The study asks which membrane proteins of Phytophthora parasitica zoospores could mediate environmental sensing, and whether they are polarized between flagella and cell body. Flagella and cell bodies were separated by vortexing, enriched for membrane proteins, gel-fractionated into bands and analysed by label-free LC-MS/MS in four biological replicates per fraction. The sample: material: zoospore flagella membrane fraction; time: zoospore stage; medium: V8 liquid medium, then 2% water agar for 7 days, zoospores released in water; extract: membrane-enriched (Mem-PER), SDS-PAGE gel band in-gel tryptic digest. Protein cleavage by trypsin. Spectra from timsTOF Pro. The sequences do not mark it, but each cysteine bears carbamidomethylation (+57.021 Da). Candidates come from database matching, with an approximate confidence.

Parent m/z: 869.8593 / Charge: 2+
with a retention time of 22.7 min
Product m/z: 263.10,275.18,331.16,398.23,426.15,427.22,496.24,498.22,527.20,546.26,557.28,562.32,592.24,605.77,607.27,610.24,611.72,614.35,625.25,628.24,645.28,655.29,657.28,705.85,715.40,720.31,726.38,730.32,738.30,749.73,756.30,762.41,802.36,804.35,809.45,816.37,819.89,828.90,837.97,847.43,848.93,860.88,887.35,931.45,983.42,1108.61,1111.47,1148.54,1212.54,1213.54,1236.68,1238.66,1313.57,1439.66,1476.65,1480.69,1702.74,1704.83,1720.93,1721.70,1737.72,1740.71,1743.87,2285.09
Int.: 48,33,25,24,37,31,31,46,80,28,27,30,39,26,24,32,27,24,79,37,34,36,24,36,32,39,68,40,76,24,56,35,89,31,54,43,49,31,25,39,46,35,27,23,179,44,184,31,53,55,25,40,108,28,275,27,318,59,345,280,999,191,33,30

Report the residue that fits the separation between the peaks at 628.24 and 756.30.
The spacing comes out at 128.06. That corresponds to glutamine (Q), residue mass 128.06.

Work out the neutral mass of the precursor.
Using (m/z − 1.00728) × 2, the mass is 1737.704 Da.

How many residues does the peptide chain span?
It contains 14 residues.

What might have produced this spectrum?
{"MMYTTQMNIESDM(+15.99)K": "secure, 99%"}

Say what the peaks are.
y12 1476.65, y9 1111.47, y8 983.42, y11 1313.57, b4 527.20, y5 625.25, b6-H2O 738.30, b6 756.30, y10 isotope 1213.54, y10 1212.54, y12-NH3 2+ 730.32, y6-H2O 720.31, b3 426.15, b5 628.24, b5-H2O 610.24, y13 2+ 804.35, b7 887.35, int. TTQ 331.16, y11 2+ 657.28